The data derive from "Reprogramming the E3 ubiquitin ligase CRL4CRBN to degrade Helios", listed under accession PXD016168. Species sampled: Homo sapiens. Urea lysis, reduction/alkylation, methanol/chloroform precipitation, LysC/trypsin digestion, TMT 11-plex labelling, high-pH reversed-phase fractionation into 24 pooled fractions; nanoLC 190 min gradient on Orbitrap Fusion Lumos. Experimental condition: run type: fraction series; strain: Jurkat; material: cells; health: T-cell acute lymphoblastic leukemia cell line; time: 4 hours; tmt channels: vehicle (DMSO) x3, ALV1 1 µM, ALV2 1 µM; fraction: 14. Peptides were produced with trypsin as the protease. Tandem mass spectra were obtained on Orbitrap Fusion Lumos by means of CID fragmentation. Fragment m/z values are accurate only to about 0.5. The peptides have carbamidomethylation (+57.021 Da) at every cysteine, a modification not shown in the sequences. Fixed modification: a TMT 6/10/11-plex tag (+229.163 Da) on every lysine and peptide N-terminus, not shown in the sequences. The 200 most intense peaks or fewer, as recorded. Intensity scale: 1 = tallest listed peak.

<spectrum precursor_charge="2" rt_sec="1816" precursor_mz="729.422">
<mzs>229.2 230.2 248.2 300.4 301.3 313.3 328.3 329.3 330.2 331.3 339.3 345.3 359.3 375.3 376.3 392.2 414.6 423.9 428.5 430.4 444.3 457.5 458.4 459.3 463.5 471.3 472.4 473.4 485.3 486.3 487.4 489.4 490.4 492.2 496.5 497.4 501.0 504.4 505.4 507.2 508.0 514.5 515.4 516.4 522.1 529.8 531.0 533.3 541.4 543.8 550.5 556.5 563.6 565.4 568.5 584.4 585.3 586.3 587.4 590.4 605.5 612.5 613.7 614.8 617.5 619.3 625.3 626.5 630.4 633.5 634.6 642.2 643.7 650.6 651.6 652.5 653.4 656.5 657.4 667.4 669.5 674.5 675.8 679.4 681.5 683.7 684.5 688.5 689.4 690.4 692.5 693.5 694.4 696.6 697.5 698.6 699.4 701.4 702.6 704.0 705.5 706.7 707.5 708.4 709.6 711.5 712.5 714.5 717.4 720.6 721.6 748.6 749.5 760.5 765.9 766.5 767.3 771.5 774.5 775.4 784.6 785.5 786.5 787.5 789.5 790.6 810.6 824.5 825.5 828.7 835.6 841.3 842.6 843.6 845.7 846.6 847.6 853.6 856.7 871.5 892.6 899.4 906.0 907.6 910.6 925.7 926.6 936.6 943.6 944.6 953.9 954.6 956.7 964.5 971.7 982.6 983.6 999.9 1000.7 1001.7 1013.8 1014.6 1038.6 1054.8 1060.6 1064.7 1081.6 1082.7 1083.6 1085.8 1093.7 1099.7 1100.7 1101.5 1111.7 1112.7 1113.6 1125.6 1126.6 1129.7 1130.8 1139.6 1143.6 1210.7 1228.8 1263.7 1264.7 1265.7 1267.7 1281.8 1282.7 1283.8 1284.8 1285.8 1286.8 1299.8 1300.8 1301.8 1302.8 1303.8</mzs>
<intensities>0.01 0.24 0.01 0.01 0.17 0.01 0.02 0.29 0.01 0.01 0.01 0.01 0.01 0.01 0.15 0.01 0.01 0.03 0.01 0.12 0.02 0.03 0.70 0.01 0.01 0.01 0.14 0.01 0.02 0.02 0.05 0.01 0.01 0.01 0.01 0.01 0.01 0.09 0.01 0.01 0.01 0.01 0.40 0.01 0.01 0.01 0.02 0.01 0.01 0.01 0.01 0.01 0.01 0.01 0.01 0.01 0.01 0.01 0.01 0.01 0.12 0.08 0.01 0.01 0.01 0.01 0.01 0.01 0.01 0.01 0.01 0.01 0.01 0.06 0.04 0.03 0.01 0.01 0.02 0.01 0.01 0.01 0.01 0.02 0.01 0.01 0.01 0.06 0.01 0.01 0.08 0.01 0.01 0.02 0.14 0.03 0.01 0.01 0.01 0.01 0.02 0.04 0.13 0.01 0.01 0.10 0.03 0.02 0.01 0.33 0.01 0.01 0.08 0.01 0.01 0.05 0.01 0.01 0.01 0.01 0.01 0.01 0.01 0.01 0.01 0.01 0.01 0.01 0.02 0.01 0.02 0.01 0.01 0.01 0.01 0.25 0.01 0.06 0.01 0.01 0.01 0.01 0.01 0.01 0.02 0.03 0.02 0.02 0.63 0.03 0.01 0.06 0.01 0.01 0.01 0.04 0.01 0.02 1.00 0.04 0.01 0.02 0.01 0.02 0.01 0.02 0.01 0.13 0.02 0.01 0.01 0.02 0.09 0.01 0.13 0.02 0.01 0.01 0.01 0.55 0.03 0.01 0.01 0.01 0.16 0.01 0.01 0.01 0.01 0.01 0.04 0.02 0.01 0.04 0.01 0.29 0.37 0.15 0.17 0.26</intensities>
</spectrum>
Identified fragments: a1 (301.3); b1 (329.3); y1 (376.3); y6^2 (423.9); a2 (430.4); b2 (458.4); b2 isotope (459.3); y7^2 (472.4); y2 (504.4); y2 isotope (505.4); b3 (515.4); b3 isotope (516.4); y3 (605.5); b4 (612.5); b4 isotope (613.7); y4 (692.5); y4 isotope (693.5); p-18^2 (720.6); y5 (749.5); b6 (766.5); a7 (825.5); b7-18 (835.6); y6 (846.6); y6 isotope (847.6); b7 (853.6); y7-18 (925.7); y7-18 isotope (926.6); b8-18 (936.6); y7 (943.6); y7 isotope (944.6); b8 (954.6); y8-18 (982.6); y8-18 isotope (983.6); y8 (1000.7); y8 isotope (1001.7); b9 (1082.7); b9 isotope (1083.6); y9-18 (1111.7); y9-18 isotope (1112.7); y9 (1129.7); y9 isotope (1130.8)
Proposed peptides:
* VEGPPGSTQK, 99%
Elemental formula: C58[13C]8H110N14[15N]2O20
Calculated mass: 1456.8291 Da
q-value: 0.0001